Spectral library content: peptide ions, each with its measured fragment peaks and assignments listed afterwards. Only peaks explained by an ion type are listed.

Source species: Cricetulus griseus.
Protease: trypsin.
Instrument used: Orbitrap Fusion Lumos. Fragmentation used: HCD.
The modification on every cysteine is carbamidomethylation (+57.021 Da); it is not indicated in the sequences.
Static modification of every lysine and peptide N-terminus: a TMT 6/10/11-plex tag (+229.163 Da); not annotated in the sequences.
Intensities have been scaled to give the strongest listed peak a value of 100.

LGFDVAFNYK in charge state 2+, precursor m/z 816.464
120.081 | 15 <imm(F)>
136.076 | 6 <imm(Y)>
230.170 | 100 <cleaved tag>
315.260 | 11 <a1>
343.255 | 12 <b1>
376.277 | 27 <y1>
400.276 | 8 <b2>
519.351 | 5 <a3>
539.340 | 8 <y2>
653.383 | 8 <y3>
662.372 | 30 <b4>
761.440 | 9 <b5>
800.451 | 6 <y4>
832.478 | 8 <b6>
871.487 | 6 <y5>
872.491 | 7 <y5 isotope>
Match confidence: 99%

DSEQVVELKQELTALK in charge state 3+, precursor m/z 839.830
230.170 | 100 <cleaved tag>
345.198 | 24 <b1>
376.276 | 52 <y1>
432.229 | 9 <b2>
489.360 | 21 <y2>
560.397 | 20 <y3>
561.272 | 21 <b3>
661.335 | 10 <a4>
661.445 | 25 <y4>
689.330 | 46 <b4>
694.947 | 10 <y8++>
743.930 | 19 <b9++>
751.490 | 11 <y9++>
760.403 | 10 <a5>
774.529 | 19 <y5>
788.399 | 38 <b5>
807.958 | 17 <b10++>
834.158 | 13 <precursor-NH3+++>
865.545 | 10 <y11++>
872.480 | 25 <b11++>
887.468 | 25 <b6>
903.572 | 16 <y6>
929.022 | 11 <b12++>
979.546 | 9 <b13++>
1015.065 | 8 <b14++>
1016.509 | 29 <b7>
1031.629 | 20 <y7>
1129.594 | 15 <b8>
Match confidence: 99%

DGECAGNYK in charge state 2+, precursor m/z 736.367
230.170 | 100 <cleaved tag>
345.197 | 30 <b1>
376.275 | 40 <y1>
402.218 | 12 <b2>
503.266 | 20 <a3>
531.260 | 28 <b3>
539.338 | 16 <y2>
653.380 | 8 <y3>
663.295 | 13 <a4>
691.290 | 26 <b4>
710.402 | 27 <y4>
727.360 | 7 <precursor-H2O++>
727.852 | 8 <precursor-NH3++>
734.331 | 13 <a5>
762.328 | 25 <b5>
781.439 | 10 <y5>
819.349 | 19 <b6>
905.398 | 7 <a7>
933.391 | 45 <b7>
941.469 | 20 <y6>
1068.462 | 10 <a8>
1096.457 | 9 <b8>
1127.533 | 26 <y8>
Match confidence: 99%